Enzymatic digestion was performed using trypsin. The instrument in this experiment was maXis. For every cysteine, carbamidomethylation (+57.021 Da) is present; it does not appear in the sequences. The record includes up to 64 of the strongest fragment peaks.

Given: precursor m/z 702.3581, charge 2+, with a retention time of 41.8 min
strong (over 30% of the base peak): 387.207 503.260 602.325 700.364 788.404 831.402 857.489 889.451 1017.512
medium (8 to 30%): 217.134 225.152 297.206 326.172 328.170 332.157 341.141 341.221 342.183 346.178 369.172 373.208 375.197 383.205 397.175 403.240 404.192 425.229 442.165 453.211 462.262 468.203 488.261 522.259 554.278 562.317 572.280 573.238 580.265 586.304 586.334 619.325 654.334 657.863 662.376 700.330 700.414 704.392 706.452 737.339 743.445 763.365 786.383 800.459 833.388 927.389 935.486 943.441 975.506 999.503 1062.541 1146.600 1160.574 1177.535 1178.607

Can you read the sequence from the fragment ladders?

Charge 2+ and m/z 702.3581 put the neutral mass of the precursor at 1402.702 Da.

The y series goes from the C-terminus, and its starting value is water plus a proton (19.018):
y ion 404.192: +385.174 = a gap that this step does not resolve
y ion 503.260: +99.068 = V
y ion 602.325: +99.065 = V
y ion 788.404: +186.079 = W
y ion 889.451: +101.047 = T
y ion 1017.512: +128.061 = Q
y ion 1177.535: +160.023 = C(+57.02)
MH+ - last y ion: 226.17 = perhaps L/I + L/I

Putting the steps together: [gap 226.17]CQTWVV[gap 385.174]. This is not a full sequence.

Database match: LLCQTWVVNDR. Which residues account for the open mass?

226.17: LL, 226.168 by calculation
385.174: NDR, 385.171 by calculation
The whole peptide comes to 1402.703 Da, against 1402.702 measured.

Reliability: very strong
Fragment ions: 387.207 b(3); 404.192 y(3); 503.260 y(4); 580.265 y(9)-H2O(2+); 602.325 y(5); 788.404 y(6); 889.451 y(7); 999.503 y(8)-H2O; 1017.512 y(8); 1177.535 y(9)